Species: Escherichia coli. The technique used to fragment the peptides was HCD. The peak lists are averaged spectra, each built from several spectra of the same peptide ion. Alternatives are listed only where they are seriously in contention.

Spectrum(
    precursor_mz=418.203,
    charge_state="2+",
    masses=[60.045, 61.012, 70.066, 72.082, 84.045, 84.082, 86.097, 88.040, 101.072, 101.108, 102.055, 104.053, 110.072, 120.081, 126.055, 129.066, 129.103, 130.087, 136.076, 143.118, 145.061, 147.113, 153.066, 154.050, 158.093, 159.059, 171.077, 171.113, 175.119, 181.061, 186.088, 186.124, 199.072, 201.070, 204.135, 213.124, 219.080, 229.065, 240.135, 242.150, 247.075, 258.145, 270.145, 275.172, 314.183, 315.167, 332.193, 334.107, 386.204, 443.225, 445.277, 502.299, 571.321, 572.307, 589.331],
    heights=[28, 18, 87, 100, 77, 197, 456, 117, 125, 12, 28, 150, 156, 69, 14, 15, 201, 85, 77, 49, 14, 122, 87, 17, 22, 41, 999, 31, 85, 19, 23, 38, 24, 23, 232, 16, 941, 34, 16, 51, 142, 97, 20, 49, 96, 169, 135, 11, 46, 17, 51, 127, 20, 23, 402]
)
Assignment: DMSGLQGK [firm]
Backbone bonds with an ion: 6 of 7
Taxon: Escherichia coli
Order taken from the database: D1-M2
Peak assignments: Imm-S (60.045) | Imm-Q-NH3 (84.045) | Imm-K-NH3 (84.082) | Imm-L/I (86.097) | a1 (88.040) | Imm-Q (101.072) | Imm-K (101.108) | Imm-M (104.053) | y1-H2O (129.103) | y1-NH3 (130.087) | int(GL-CO) (143.118) | int(SG) (145.061) | y1 (147.113) | int(QG-CO) (158.093) | int(GL) (171.113) | int(QG) (186.088) | y2-H2O (186.124) | y2 (204.135) | a2 (219.080) | b2-H2O (229.065) | int(SGL-H2O) (240.135) | int(LQ) (242.150) | b2 (247.075) | int(SGL) (258.145) | y3-H2O (314.183) | y3-NH3 (315.167) | y3 (332.193) | b3 (334.107) | int(SGLQ) (386.204) | y4 (445.277) | y5 (502.299) | y6-H2O (571.321) | y6-NH3 (572.307) | y6 (589.331)